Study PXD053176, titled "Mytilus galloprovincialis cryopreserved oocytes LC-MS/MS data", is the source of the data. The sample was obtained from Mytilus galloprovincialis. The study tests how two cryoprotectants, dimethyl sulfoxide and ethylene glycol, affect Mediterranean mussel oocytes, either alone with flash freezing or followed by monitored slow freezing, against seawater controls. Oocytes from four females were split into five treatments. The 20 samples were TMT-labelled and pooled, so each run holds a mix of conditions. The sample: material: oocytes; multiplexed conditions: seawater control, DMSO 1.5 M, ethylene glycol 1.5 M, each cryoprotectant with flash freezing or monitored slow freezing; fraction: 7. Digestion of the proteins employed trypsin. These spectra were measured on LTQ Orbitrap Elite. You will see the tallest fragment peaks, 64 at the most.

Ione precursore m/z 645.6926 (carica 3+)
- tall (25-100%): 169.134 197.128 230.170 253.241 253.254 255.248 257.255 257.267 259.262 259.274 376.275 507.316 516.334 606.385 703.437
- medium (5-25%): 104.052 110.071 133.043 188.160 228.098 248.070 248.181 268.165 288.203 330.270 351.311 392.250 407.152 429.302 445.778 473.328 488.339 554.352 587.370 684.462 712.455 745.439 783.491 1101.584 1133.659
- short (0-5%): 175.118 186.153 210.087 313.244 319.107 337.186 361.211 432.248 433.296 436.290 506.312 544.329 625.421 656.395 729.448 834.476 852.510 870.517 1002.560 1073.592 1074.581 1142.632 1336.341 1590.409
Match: SAK[TMT6plex]PVASC[Carbamidomethyl]AMPVMK[TMT6plex] (0.99)
PTMs: a TMT 6/10/11-plex tag on K3, carbamidomethylation on C8 and a TMT 6/10/11-plex tag on K14; Calculated mass: 1934.0557 Da; Error: +0.1 ppm; From protein: NADH-ubiquinone oxidoreductase 75 kDa subunit, mitochondrial (MGAL_10B061494, A0A8B6H6W6); Protein's organism: Mytilus galloprovincialis; Neutral mass: 1934.056 Da; Residues the ladder does not order: S1-K3, P4-V5, C8-A9
Identified fragments:
376.275  y1
507.316  y2
606.385  y3
703.437  y4
834.476  y5
516.334  b3
712.455  b5
783.491  b6
392.250  b6++
870.517  b7
1101.584  b9
852.510  b7-H2O
488.339  a3
684.462  a5
1073.592  a9
268.165  PVA internal
319.107  ASC[Carbamidomethyl] internal
625.421  AK[TMT6plex]PV internal
104.052  imm. M
133.043  imm. C(cam)
230.170  intact tag